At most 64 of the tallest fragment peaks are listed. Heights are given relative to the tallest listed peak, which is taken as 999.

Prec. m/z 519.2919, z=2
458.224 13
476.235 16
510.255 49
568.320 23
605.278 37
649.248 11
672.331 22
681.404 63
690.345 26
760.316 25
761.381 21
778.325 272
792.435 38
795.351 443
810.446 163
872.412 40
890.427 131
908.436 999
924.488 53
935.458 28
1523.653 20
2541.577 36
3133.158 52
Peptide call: INELNGHLK
Probability correct: 0.90
Mods: none | Molecular formula: C45H76N14O14 | Protein's organism: Clostridioides difficile | Observed mass: 1036.569 Da | Residues whose order the peaks leave open: N5-K9
Peak labels:
y5	568.320
y6	681.404
y7	810.446
y8	924.488
y7-H2O	792.435

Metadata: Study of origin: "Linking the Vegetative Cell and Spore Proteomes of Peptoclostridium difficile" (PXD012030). This sample is of Clostridioides difficile 630 origin. Peptides were produced with trypsin as the protease.